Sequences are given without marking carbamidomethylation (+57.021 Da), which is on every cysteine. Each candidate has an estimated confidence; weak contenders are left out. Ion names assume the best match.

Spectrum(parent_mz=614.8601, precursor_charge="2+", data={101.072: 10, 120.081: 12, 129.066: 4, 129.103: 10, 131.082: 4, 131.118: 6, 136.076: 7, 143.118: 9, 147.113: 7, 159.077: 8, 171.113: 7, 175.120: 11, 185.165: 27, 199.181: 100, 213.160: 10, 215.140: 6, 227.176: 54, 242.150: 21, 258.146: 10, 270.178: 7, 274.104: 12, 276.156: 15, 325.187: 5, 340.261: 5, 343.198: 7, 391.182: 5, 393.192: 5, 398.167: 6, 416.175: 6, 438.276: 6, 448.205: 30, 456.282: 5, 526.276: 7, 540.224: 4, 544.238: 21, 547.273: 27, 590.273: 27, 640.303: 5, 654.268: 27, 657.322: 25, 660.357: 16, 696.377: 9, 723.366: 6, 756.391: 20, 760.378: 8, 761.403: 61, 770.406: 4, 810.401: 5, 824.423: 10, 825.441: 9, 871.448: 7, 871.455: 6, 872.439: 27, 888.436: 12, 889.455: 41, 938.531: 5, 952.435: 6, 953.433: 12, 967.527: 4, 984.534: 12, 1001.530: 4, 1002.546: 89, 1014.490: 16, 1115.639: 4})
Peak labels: 101.072 imm(Q); 129.103 y1-H2O+; 147.113 y1+; 185.165 LV-CO internal; 199.181 a2+; 213.160 LV internal; 215.140 TL internal; 227.176 b2+; 242.150 LQ internal; 258.146 y2-H2O+; 276.156 y2+; 325.187 LQT-H2O internal; 340.261 b3+; 343.198 LQT internal; 391.182 y3+; 448.205 y4+; 456.282 ILQT internal; 547.273 y5+; 660.357 y6+; 761.403 y7+; 871.455 y8-H2O+; 872.439 y8-NH3+; 889.455 y8+; 984.534 y9-H2O+; 1002.546 y9+; 1115.639 y10+
Shortlist:
1. IILQTLVGDEK	0.99
Modifications: none
Chemical formula: C55H97N13O18
Calculated monoisotopic mass: 1227.7075 Da
Precursor mass error: -1.5 ppm
Intensity explained: 63%
Backbone bonds with an ion: 10 of 10
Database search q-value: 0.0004
Measured neutral mass: 1227.706 Da

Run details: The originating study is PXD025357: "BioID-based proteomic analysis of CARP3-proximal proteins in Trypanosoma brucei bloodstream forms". Biological source: Trypanosoma brucei. Recorded for this sample: material: cells; time: bloodstream form. The sample was digested using trypsin. Acquisition was done on Q Exactive. Charge deconvolution was applied to those fragments whose charge was readable.